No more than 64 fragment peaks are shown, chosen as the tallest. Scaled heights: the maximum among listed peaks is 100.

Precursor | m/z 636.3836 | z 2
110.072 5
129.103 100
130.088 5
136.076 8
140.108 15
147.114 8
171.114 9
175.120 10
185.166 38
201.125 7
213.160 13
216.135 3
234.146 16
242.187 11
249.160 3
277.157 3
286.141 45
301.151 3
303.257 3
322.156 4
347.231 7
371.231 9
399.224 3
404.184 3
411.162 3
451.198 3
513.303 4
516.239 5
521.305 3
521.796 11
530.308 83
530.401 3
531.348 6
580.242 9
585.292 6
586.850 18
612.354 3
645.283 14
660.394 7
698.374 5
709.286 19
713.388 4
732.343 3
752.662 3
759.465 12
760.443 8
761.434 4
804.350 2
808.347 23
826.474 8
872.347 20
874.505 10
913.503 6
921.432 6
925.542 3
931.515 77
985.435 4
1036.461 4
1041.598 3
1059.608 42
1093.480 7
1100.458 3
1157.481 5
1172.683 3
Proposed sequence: VLKGDVEK[+56.0262]LSK, probability 90%
Modifications: propionylation on K8; Molecular formula: C57H102N14O18; Theoretical neutral mass: 1270.7497 Da; Mass error: +2.4 ppm; From protein: Actin-related protein 2 (ACTR2, P61160); Taxon: Homo sapiens; Neutral mass: 1270.753 Da; Stretches of unproven order: G4-D5
What each peak is:
110.072 5 ?
129.103 100 y1-H2O
130.088 5 y1-NH3
136.076 8 ?
140.108 15 ?
147.114 8 y1
171.114 9 ?
175.120 10 ?
185.166 38 a2
201.125 7 int(LS)
213.160 13 b2
216.135 3 y2-H2O
234.146 16 y2
242.187 11 int(LK)
249.160 3 ?
277.157 3 ?
286.141 45 ?
301.151 3 int(KGD)
303.257 3 ?
322.156 4 ?
347.231 7 y3
371.231 9 y6-H2O++
399.224 3 ?
404.184 3 ?
411.162 3 ?
451.198 3 ?
513.303 4 b5
516.239 5 ?
521.305 3 y9-H2O++
521.796 11 y9-NH3++
530.308 83 y9++
530.401 3 ?
531.348 6 y4
580.242 9 ?
585.292 6 ?
586.850 18 y10++
612.354 3 ?
645.283 14 ?
660.394 7 y5
698.374 5 ?
709.286 19 ?
713.388 4 ?
732.343 3 ?
752.662 3 ?
759.465 12 y6
760.443 8 ?
761.434 4 ?
804.350 2 ?
808.347 23 ?
826.474 8 ?
872.347 20 ?
874.505 10 ?
913.503 6 y8-H2O
921.432 6 ?
925.542 3 b8
931.515 77 y8
985.435 4 ?
1036.461 4 ?
1041.598 3 y9-H2O
1059.608 42 y9
1093.480 7 ?
1100.458 3 ?
1157.481 5 ?
1172.683 3 y10

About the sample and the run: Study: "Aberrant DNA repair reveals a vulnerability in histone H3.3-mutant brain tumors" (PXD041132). The sample was taken from Homo sapiens. Conditions of this sample: strain: U2OS; material: cells (histone gel bands from total extract). Proteolysis was carried out with trypsin. Acquisition details: instrument Q Exactive HF, fragmentation HCD.